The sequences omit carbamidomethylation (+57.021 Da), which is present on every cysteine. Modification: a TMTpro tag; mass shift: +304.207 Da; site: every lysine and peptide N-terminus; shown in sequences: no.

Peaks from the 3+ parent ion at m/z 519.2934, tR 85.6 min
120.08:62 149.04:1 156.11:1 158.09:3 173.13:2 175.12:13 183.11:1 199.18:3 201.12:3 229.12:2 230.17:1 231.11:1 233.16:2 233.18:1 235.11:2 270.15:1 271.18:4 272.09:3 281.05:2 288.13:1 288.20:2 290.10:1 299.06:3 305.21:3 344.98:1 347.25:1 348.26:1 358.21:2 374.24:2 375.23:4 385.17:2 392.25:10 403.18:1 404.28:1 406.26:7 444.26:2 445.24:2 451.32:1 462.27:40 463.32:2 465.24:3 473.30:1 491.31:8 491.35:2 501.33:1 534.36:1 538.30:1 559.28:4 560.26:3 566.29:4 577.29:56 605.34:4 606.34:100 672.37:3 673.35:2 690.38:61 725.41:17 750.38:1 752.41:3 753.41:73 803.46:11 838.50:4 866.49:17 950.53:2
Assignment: SVDFLLDSSLR, secure, 99%
PTMs: only the fixed ones
Matched intensity: 90%
Taxon: Rattus norvegicus
Assignments: 120.08 [imm F], 158.09 [y1-NH3], 173.13 [int. SL-CO], 175.12 [y1], 183.11 [int. SL-H2O], 201.12 [int. SL], 229.12 [int. LD], 271.18 [y2-NH3], 272.09 [int. DSS-H2O], 288.20 [y2], 290.10 [int. DSS], 305.21 [tag ion], 358.21 [y3-NH3], 375.23 [y3], 392.25 [b1], 403.18 [int. LDSS], 444.26 [y4-H2O], 445.24 [y4-NH3], 462.27 [y4], 463.32 [a2], 473.30 [b2-H2O], 491.31 [b2], 559.28 [y5-H2O], 560.26 [y5-NH3], 577.29 [y5], 606.34 [b3], 672.37 [y6-H2O], 673.35 [y6-NH3], 690.38 [y6], 725.41 [a4], 753.41 [b4], 803.46 [y7], 838.50 [a5], 866.49 [b5], 950.53 [y8]

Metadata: Sample origin: Rattus norvegicus. Conditions of this sample: material: hippocampus; time: aged (70 weeks old at start); tmt mix: ethanol gavage and water gavage rats; fraction: 17. Proteins were digested with trypsin. The experiment used Q Exactive HF as its mass spectrometer.